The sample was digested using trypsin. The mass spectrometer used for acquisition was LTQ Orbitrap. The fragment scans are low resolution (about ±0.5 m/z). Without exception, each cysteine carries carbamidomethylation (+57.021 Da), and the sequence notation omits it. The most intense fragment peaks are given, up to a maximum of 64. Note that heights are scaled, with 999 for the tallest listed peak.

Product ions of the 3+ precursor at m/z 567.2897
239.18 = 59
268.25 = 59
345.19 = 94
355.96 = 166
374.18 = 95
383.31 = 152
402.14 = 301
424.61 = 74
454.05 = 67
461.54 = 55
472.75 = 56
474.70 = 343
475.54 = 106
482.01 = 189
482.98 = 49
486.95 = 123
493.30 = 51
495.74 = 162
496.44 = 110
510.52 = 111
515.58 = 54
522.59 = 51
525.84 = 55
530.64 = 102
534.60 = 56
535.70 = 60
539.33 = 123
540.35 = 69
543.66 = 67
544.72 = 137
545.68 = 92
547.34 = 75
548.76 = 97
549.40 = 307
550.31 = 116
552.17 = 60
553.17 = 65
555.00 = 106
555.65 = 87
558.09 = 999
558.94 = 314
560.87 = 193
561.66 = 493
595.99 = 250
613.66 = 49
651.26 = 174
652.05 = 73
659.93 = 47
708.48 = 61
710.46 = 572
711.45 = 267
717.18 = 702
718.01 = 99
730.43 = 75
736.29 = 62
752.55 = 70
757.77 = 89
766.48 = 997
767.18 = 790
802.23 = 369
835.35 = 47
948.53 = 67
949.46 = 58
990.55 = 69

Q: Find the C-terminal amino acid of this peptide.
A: Arginine (R)

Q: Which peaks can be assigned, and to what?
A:
268.25	b3
355.96	y5++
474.70	y7++
486.95	b9-H2O++
493.30	b5-NH3
495.74	b9++
539.33	y8++
544.72	b10++
561.66	p-H2O+++
595.99	y9++
659.93	y10++
710.46	y5
711.45	y5 isotope
717.18	y11++
752.55	b7
766.48	y12++
802.23	y13++
948.53	y7
990.55	b9

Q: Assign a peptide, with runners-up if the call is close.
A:
* PAVNQIETHPYFQR	99%

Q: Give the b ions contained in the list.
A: b3, b7, b9 and b10.

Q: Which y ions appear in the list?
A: y5, y7, y8, y9, y10, y11, y12 and y13.

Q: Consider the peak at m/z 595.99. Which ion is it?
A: That's y9++ at m/z 595.99, in other words the last 9 residues (IETHPYFQR), charge 2+.

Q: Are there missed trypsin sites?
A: No.